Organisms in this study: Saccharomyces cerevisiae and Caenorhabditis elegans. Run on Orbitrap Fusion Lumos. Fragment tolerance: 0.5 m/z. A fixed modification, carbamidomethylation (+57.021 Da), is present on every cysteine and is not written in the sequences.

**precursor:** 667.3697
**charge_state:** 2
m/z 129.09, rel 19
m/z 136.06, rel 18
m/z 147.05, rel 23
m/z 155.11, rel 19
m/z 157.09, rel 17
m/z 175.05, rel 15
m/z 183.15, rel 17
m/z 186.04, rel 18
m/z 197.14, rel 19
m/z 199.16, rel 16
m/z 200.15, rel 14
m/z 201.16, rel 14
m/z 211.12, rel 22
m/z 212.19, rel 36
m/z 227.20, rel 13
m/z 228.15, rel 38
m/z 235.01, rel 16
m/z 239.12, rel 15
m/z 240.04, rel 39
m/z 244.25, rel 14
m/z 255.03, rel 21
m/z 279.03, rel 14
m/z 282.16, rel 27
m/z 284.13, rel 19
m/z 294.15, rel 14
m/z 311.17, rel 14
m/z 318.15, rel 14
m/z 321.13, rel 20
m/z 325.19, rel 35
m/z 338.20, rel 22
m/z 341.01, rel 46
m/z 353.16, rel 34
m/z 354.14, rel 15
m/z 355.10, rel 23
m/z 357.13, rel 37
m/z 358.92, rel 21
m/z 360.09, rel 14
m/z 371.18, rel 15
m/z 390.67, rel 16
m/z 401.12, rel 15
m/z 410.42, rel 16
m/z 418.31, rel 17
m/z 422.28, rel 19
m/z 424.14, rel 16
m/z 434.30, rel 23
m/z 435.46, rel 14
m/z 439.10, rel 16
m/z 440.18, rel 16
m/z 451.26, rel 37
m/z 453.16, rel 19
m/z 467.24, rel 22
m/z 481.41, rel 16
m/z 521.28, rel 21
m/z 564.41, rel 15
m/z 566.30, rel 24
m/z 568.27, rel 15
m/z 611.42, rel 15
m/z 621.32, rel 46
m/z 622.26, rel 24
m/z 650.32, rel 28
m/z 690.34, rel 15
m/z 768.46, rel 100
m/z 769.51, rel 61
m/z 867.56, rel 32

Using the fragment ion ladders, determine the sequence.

In neutral form, the 2+ precursor at m/z 667.3697 has a mass of 1332.725 Da.

y series, read from the C-terminus, starting from water plus a proton (19.018):
y1 175.05: +156.03 = R
y2 338.20: +163.15 = Y
y3 451.26: +113.06 = L/I
y4 564.41: +113.15 = L/I
y5 621.32: +56.91 = G
y6 768.46: +147.14 = F
y7 867.56: +99.10 = V
Interval from the last y ion to the full peptide (MH+): 466.17 = a gap of unknown composition

b ladder, starting at 1.007 for a proton, read from the N-terminus:
b(n) 240.04: +239.03 = a gap of unknown composition
b(n) 353.16: +113.12 = L/I
b(n) 467.24: +114.08 = N
b(n) 566.30: +99.06 = V

What the steps support is <239.03>LNVFGLLYR; they leave the rest open. L = Leu or Ile.

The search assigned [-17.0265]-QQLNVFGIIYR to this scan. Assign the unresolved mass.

- [-17.0265]-QQ: calculated 239.091, observed 239.03
The whole peptide comes to 1332.719 Da, against 1332.725 measured.

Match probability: 99%
Ion assignments:
immonium Y	136.06
y1-H2O	157.09
y1	175.05
a2	212.19
b2	240.04
y5++	311.17
y2-NH3	321.13
a3	325.19
y2	338.20
b3	353.16
y7++ or y3-NH3	434.30
y3	451.26
b4	467.24
y4	564.41
b5	566.30
y5	621.32
y5 isotope	622.26
y6	768.46
y6 isotope	769.51
y7	867.56